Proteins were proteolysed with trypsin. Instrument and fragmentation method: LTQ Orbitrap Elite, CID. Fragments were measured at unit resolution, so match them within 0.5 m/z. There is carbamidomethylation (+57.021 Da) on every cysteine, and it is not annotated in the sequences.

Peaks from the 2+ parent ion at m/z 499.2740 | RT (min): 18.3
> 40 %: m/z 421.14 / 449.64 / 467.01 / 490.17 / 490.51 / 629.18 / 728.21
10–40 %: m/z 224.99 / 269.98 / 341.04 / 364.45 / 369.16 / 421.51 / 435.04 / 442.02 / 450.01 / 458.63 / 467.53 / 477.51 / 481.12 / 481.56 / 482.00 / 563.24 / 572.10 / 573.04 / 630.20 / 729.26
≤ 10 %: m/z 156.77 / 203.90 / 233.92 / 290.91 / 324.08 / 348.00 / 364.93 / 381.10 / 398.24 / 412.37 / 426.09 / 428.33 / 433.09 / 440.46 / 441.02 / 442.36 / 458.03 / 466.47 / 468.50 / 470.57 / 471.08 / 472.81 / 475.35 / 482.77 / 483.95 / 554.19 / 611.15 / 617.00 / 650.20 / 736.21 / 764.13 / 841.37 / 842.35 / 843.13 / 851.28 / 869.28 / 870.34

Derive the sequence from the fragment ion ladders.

The neutral mass of the precursor (m/z 499.2740, 2+) is 996.533 Da.

From the C-terminus, the y series, with water plus one proton (19.018) as its origin:
y2 203.90: +184.88 = a gap that may be A + N, or G + K/Q (this step gives no order)
y3 290.91: +87.01 = S
y4 348.00: +57.09 = G
y5 435.04: +87.04 = S
y6 572.10: +137.06 = H
y7 629.18: +57.08 = G
y8 728.21: +99.03 = V
y9 841.37: +113.16 = L/I
Interval from the last y ion to the full peptide (MH+): 156.17 = a gap that may be R, or G + V (this step gives no order)

The b series goes from the N-terminus, and its starting value is a proton (1.007):
b? 269.98: +268.97 = a gap that may be L/I + R (this step gives no order)
b? 369.16: +99.18 = V
b? 426.09: +56.93 = G
b? 563.24: +137.15 = H
b? 650.20: +86.96 = S
b? 851.28: +201.08 = a gap that may be N + S (this step gives no order)
Beyond the last b ion, up to the whole peptide (MH+, less water): 128.25 = K/Q

Joining the ladders at b 851.28 and y 203.90: 56.63 = G

Together the steps give [gap 156.17]LVGHSGSG(K/Q), with each open stretch written as its mass. Leu and Ile weigh the same, so both are written L.

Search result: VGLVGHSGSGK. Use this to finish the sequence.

The gap of 156.17 is VG, calculated 156.090.
Total: 996.535 Da calculated, 996.533 Da from the precursor.

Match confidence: 99%
Interpreted peaks:
203.90  y2
269.98  b3
290.91  y3
341.04  a4
348.00  y4
364.45  y8²⁺
369.16  b4
421.14  y9²⁺
426.09  b5
435.04  y5
449.64  y10²⁺
490.17  parent-H2O²⁺
554.19  y6-H2O
563.24  b6
572.10  y6
573.04  y6+i
611.15  y7-H2O
629.18  y7
630.20  y7+i
650.20  b7
728.21  y8
729.26  y8+i
841.37  y9
851.28  b10